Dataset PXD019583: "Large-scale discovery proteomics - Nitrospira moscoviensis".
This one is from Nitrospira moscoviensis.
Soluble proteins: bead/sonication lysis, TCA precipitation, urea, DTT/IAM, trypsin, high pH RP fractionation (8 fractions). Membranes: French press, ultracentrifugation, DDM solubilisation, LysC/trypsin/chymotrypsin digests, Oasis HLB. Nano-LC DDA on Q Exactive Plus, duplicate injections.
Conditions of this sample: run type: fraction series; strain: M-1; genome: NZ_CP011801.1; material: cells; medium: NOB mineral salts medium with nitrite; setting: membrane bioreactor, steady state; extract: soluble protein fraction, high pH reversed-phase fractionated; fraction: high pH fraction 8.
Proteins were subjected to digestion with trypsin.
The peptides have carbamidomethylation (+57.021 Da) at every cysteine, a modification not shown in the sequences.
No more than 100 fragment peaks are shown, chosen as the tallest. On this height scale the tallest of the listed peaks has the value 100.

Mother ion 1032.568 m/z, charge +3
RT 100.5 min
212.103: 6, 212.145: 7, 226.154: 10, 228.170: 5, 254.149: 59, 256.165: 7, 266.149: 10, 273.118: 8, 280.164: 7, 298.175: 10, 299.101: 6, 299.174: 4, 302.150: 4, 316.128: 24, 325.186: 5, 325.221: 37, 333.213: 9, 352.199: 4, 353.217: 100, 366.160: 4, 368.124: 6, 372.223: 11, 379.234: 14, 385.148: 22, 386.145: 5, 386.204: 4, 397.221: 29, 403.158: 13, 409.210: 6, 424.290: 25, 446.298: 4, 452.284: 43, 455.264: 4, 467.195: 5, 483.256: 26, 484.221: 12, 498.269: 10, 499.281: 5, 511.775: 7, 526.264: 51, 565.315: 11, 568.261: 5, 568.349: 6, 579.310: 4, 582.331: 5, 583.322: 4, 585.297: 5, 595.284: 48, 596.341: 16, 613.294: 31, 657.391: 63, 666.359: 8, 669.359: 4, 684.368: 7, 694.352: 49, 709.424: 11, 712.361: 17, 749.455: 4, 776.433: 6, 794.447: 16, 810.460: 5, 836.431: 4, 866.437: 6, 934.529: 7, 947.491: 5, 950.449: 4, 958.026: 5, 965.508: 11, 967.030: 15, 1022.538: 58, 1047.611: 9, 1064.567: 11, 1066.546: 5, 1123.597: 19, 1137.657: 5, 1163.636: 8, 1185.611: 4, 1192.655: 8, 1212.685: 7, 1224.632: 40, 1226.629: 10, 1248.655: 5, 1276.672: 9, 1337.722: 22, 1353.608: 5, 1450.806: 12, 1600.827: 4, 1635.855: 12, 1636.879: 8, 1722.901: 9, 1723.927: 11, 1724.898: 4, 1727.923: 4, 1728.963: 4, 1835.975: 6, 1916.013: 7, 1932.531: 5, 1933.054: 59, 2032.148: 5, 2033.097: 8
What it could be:
1. PIWESVPGVVVPLSGQLITTPMHPNISVK | high, 99%
Modifications: none | Chemical formula: C143H231N35O39S | Theoretical neutral mass: 3094.6889 Da | Backbone bonds with an ion: 19 of 28 | Source protein: Putative Nitrite oxidoreductase, membrane subunit (NITMOv2_3624, A0A0K2GGE5) | Position in protein: 57-85 | Precursor neutral mass: 3094.682 Da
Peak identities: 212.103 internal PN | 228.170 y2-H2O | 254.149 internal VPG | 256.165 internal GVV | 273.118 internal SGQ | 280.164 internal PLS-H2O | 298.175 internal PLS | 316.128 internal WE | 325.186 internal PNI | 333.213 y3 | 353.217 internal VPGV | 366.160 internal PMH | 385.148 internal WES-H2O | 386.204 internal LSGQ | 397.221 b3 | 403.158 internal WES | 446.298 y4 | 452.284 internal PGVVV | 483.256 internal PLSGQ | 498.269 a4 | 511.775 y9(2+) | 526.264 b4 | 585.297 a5 | 595.284 b5-H2O | 596.341 internal PLSGQL | 613.294 b5 | 657.391 y6 | 669.359 y12(2+) | 684.368 a6 | 694.352 b6-H2O | 712.361 b6 | 776.433 y7-H2O | 794.447 y7 | 866.437 b8 | 947.491 b9-H2O | 958.026 y18-H2O(2+) | 965.508 b9 | 967.030 y18(2+) | 1022.538 y9 | 1064.567 b10 | 1123.597 y10 | 1163.636 b11 | 1192.655 y23(2+) | 1224.632 y11 | 1337.722 y12 | 1450.806 y13 | 1722.901 y16 | 1835.975 y17 | 1916.013 y18-NH3 | 1933.054 y18 | 2032.148 y19